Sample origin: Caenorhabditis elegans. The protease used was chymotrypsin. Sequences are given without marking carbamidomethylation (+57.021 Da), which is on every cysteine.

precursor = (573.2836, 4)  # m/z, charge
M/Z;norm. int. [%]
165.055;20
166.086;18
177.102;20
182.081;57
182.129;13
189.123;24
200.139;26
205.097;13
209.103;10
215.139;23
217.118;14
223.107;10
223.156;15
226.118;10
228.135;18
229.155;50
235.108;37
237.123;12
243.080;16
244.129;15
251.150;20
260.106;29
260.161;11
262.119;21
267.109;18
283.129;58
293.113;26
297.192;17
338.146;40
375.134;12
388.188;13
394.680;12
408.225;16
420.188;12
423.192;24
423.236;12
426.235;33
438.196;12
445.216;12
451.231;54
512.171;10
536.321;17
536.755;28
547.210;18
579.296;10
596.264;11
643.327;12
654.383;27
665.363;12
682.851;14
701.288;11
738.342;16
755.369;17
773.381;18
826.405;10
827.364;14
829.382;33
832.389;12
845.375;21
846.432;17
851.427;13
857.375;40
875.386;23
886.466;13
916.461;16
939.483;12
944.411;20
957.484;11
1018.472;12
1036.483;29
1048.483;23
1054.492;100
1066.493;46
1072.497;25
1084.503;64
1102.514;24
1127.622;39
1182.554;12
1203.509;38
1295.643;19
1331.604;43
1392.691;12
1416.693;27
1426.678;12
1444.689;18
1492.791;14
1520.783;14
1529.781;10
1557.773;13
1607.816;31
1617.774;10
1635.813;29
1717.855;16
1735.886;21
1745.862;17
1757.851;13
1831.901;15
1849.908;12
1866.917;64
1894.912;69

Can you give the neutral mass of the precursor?
Subtract 1.00728 from the m/z and multiply the result by 4: 2289.105 Da.

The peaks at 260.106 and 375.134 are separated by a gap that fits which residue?
With a residue mass of 115.027, aspartate (D) matches the gap of 115.028.

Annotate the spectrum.
- 182.08: y1
- 243.08: b2-NH3
- 260.11: b2
- 283.13: y2
- 375.13: b3
- 846.43: y7
- 1203.51: b10
- 1331.60: b11
- 1416.69: a12
- 1426.68: b12-H2O
- 1444.69: b12
- 1529.78: a13
- 1557.77: b13
- 1757.85: b15
- 1866.92: a16
- 1894.91: b16

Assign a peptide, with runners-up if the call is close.
MQDKADRENDKILAEHITY
Chance of being right: 0.99

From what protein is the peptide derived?
DNA replication licensing factor MCM7 (mcm-7, O16297), residues 530 to 548.

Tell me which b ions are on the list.
b2, b3, b10, b11, b12, b13, b15 and b16.

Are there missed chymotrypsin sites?
n = 1; after L13.

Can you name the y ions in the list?
y1, y2 and y7.